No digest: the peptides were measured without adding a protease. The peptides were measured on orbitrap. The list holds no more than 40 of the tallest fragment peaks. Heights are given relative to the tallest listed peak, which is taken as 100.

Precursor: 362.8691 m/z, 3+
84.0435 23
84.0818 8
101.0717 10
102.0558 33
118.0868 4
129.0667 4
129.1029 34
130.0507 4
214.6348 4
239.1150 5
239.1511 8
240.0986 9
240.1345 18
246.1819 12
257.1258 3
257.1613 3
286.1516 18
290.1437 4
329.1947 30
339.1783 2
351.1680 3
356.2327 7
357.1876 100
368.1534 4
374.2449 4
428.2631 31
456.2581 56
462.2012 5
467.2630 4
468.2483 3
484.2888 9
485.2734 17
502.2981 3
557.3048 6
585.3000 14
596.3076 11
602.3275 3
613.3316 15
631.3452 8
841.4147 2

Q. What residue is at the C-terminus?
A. Valine, V.

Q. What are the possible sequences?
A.
* REAVEQQKV: very high, 99%

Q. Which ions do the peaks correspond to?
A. {"357.1876": "b3", "456.2581": "b4", "102.0558": "Imm-E", "428.2631": "a4", "329.1947": "a3", "84.0435": "Imm-E-H2O", "286.1516": "b2", "485.2734": "y4-NH3", "613.3316": "y5-H2O", "585.3000": "b5", "246.1819": "y2", "101.0717": "Imm-Q", "484.2888": "y4-H2O", "84.0818": "Imm-K-NH3", "631.3452": "y5", "356.2327": "y3-H2O", "557.3048": "a5", "374.2449": "y3", "118.0868": "y1", "257.1613": "internal QK", "502.2981": "y4", "257.1258": "internal QQ", "841.4147": "b7", "339.1783": "b3-H2O"}

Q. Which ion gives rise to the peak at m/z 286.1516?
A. That's b2 at m/z 286.1516, in other words the first 2 residues (RE), charge 1+.

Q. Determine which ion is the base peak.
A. mz=357.1876; ion=b3; description=the first 3 residues (REA), charge 1+

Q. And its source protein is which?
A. Ribosome-binding protein 1 (RRBP1, Q9P2E9), residues 1007 to 1015.

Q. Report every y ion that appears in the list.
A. y1, y2, y3, y4 and y5.